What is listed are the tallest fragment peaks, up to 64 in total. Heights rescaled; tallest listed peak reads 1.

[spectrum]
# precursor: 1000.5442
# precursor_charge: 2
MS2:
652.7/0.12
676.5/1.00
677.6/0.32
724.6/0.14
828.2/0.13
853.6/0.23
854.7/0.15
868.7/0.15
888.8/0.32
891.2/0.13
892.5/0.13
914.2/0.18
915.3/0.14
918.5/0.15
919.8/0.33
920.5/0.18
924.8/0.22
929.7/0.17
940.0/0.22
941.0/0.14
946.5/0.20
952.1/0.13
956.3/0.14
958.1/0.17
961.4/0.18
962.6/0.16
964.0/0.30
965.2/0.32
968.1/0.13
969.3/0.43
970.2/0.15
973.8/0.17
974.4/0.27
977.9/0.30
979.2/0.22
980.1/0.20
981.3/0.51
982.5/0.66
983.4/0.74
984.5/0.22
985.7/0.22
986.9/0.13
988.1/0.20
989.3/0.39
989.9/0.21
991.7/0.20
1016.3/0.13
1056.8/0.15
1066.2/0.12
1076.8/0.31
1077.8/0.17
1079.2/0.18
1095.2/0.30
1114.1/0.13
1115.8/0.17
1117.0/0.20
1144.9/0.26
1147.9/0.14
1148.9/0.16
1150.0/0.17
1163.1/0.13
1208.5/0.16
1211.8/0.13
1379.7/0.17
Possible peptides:
* IIELLAAEASTPDPAVHPR | 0.90
Modifications: none; Formula: C89H146N24O28; Calculated mass: 1999.0738 Da; Error: +0.0 ppm; Bond coverage: 5 of 18; Observed mass: 1999.074 Da
Ion assignments:
676.5 y6
677.6 y6 M+1
724.6 b7
853.6 b8
854.7 b8 M+1
888.8 y8
924.8 b9
991.7 p-18^2
1076.8 y10
1077.8 y10 M+1
1147.9 y11

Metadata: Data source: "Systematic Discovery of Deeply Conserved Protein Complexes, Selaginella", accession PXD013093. Origin (species): Selaginella moellendorffii. Proteolysis: trypsin. What were the spectra measured on? Orbitrap Fusion Lumos. Fragment masses are of low resolution, good to about 0.5 m/z.